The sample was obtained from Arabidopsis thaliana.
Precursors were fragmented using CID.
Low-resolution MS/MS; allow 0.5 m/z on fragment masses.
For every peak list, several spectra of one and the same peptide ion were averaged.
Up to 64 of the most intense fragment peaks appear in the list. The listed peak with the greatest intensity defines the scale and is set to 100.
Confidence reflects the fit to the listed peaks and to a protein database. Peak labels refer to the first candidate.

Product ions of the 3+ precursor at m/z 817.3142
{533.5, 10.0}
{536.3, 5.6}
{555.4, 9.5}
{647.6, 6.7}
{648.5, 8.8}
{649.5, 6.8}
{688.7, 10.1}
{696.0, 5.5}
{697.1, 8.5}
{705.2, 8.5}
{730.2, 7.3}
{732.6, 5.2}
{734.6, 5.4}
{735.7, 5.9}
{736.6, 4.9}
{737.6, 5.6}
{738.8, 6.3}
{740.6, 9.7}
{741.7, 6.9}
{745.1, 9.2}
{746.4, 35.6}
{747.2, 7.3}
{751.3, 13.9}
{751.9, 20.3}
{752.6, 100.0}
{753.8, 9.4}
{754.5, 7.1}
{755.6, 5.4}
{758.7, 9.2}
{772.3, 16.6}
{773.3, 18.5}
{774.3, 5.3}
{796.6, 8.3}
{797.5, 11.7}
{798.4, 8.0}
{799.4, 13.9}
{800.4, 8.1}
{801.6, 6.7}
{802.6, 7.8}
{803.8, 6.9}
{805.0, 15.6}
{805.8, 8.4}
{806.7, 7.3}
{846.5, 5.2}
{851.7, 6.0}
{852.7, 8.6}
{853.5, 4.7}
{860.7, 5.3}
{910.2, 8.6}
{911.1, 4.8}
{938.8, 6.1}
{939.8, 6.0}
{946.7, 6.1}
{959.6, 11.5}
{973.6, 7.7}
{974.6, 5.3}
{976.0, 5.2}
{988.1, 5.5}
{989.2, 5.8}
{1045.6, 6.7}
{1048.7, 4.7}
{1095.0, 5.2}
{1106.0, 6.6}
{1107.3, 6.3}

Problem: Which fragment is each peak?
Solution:
533.5 y5
648.5 y6
536.3 b5
555.4 b10^2
959.6 b16^2
846.5 y8-98
746.4 b7-18
745.1 b13-18^2
910.2 b16-98^2
938.8 b17-98^2

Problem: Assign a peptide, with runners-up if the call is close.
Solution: (+28.03)-ISGHIIDDDDS(+79.97)DDS(+79.97)EDGSLTR
Match confidence: 0.85

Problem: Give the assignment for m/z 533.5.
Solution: m/z 533.5 is due to y5, that is, the last 5 residues (GSLTR), charge 1+.

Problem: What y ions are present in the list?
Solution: y5 and y6.

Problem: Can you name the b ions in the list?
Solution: b5, b10 and b16.